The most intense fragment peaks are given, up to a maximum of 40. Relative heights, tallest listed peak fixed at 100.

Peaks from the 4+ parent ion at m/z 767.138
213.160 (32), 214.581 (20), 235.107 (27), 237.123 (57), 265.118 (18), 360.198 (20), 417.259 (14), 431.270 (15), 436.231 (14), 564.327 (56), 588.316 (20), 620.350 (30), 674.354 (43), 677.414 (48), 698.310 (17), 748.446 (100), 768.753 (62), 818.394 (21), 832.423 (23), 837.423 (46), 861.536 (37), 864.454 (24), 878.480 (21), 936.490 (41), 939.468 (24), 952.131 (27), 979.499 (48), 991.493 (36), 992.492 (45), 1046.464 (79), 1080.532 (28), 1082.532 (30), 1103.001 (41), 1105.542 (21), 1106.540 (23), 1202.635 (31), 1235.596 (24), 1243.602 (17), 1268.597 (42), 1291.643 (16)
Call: VIAQYHAVMNDHHTSEEELLAIFNRK - 0.90
Mods: none
Formula: C135H209N39O41S
Bonds covered: 7 of 25
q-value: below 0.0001
Species: Mus musculus
Order not shown by the fragments: V1-I2, A3-E18, N24-K26
Labelled peaks:
213.160 32 b2
214.581 20 ?
235.107 27 ?
237.123 57 ?
265.118 18 ?
360.198 20 ?
417.259 14 y3
431.270 15 y7++
436.231 14 ?
564.327 56 y4
588.316 20 ?
620.350 30 ?
674.354 43 ?
677.414 48 y5
698.310 17 ?
748.446 100 y6
768.753 62 ?
818.394 21 ?
832.423 23 ?
837.423 46 ?
861.536 37 y7
864.454 24 ?
878.480 21 ?
936.490 41 ?
939.468 24 ?
952.131 27 ?
979.499 48 ?
991.493 36 ?
992.492 45 ?
1046.464 79 b18++
1080.532 28 ?
1082.532 30 ?
1103.001 41 b19++
1105.542 21 ?
1106.540 23 ?
1202.635 31 ?
1235.596 24 ?
1243.602 17 ?
1268.597 42 ?
1291.643 16 ?

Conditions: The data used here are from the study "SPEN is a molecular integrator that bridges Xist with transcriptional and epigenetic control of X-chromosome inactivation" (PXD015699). Species of origin: Mus musculus. Sample details: material: nuclear extract; extract: GFP-trap immunoprecipitate. Digested with trypsin. Note that the data were acquired on Q Exactive HF-X with HCD fragmentation.